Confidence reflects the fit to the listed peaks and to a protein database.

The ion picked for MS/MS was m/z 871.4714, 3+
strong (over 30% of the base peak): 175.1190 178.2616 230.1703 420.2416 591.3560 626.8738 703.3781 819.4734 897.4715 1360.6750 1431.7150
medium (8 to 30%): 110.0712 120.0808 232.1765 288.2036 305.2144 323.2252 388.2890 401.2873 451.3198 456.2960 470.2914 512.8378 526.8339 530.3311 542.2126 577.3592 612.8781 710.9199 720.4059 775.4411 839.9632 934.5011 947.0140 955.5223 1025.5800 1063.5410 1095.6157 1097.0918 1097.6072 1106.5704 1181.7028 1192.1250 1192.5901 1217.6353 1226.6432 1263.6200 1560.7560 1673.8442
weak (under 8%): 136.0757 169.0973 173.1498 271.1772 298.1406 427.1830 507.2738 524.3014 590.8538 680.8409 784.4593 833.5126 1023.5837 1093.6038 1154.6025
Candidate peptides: {"(tmtpro)-DSK(tmtpro)LEAPAEEDVW(kyn)EILR": "90%"}
Mods: a TMTpro tag on the N-terminus, a TMTpro tag on K3 and oxidation to kynurenine on W13
Calculated monoisotopic mass: 2611.3990 Da
Error: -2.6 ppm
Cleavages seen: 16 of 16
Source protein: Myosin-binding protein C, cardiac-type (Mybpc3, O70468)
Location: 306-322
Annotated peaks:
169.0973  int. AP
175.1190  y1
271.1772  y2-NH3
288.2036  y2
298.1406  int. EAP
305.2144  intact tag
401.2873  y3
420.2416  b1
427.1830  int. PAEE
470.2914  b3++
507.2738  b2
526.8339  b4++
530.3311  y4
542.2126  int. PAEED
591.3560  b5++
626.8738  b6++
680.8409  y11++
703.3781  y5-NH3
710.9199  b8++
720.4059  y5
775.4411  b9++
819.4734  y6
839.9632  b10++
897.4715  b11++
934.5011  y7
947.0140  b12++
1063.5410  y8
1097.0918  y16++
1106.5704  b14++
1154.6025  b15-NH3++
1181.7028  b5
1192.5901  y9
1263.6200  y10
1360.6750  y11
1431.7150  y12
1560.7560  y13
1673.8442  y14

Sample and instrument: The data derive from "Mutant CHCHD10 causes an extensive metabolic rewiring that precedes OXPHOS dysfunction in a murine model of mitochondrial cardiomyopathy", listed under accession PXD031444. The sample was obtained from Mus musculus. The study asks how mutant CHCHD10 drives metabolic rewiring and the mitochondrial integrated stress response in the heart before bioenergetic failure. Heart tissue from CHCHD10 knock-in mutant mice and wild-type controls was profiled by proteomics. Heart tissue was minced, homogenized and lysed in 9 M urea, 50 mM Tris pH 8 with phosphatase and protease inhibitors. LC-MS/MS was run on an Orbitrap Fusion Lumos. The sample: material: heart. The peptides come from proteins digested with trypsin. MS2 spectra: HCD, acquired on Orbitrap Fusion Lumos.